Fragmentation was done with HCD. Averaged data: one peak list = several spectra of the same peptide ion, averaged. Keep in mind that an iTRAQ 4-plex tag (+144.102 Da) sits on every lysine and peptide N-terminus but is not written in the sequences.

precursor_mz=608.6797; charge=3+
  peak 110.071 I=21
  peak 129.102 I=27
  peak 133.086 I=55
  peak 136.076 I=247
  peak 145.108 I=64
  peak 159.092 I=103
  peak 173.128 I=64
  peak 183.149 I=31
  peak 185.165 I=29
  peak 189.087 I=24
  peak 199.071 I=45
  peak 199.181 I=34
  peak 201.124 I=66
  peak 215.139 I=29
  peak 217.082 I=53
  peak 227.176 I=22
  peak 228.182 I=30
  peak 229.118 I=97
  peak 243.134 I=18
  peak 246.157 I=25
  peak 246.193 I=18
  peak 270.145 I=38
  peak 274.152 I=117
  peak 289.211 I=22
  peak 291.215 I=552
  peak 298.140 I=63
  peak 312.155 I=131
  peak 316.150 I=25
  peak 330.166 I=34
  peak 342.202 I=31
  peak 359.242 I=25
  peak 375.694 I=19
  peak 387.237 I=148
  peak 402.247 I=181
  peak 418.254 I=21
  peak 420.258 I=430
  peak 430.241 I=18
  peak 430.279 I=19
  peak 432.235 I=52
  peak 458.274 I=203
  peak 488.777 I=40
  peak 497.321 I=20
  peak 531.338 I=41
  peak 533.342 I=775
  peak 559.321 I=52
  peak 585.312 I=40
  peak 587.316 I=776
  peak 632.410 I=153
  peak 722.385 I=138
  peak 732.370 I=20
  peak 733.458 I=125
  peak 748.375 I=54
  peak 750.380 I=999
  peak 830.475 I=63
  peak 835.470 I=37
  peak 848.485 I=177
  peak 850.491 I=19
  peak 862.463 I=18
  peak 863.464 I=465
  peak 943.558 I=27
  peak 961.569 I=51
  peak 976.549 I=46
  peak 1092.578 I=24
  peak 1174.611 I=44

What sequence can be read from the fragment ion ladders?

Precursor m/z = 608.6797, charge = 3+, neutral mass = 1823.017 Da.

y series, read from the C-terminus, beginning at water plus a proton (19.018):
y1 291.215: +272.197 = K(+144.10)
y2 420.258: +129.043 = E
y3 533.342: +113.084 = L/I
y4 632.410: +99.068 = V
y5 733.458: +101.048 = T
y6 848.485: +115.027 = D
y7 961.569: +113.084 = L/I
From the end of the y ladder to the whole peptide (MH+): 862.46 = residues not identified by this step

b series, N-terminal end first, starting from the mass of a proton (1.007):
b1 274.152: +273.145 = E with the terminal +144.10
b2 387.237: +113.085 = L/I
b3 458.274: +71.037 = A
b4 587.316: +129.042 = E
b5 750.380: +163.064 = Y
b6 863.464: +113.084 = L/I
b7 976.549: +113.085 = L/I

Result: EIAEYIIDTVLEK, 1823.017 Da (calculated). The masses do not tell L from I, so that choice is not read from the ladders.

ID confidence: 99%
Peaks accounted for:
291.22	y1
420.26	y2
533.34	y3
632.41	y4
733.46	y5
848.49	y6
961.57	y7
274.15	b1
387.24	b2
458.27	b3
587.32	b4
750.38	b5
863.46	b6
976.55	b7
402.25	y2-H2O
830.48	y6-H2O
943.56	y7-H2O
732.37	b5-H2O
1174.61	b9-H2O
246.16	a1
359.24	a2
430.28	a3
559.32	a4
722.39	a5
835.47	a6
173.13	TV-CO internal
189.09	DT-CO internal
199.07	DT-H2O internal
199.18	II-CO internal
201.12	TV internal
215.14	LE-CO internal
217.08	DT internal
227.18	II internal
229.12	ID internal
243.13	LE internal
298.14	DTV-H2O internal
312.16	IDT-H2O internal
316.15	DTV internal
330.17	IDT internal
342.20	IID internal
136.08	imm. Y
145.11	tag ion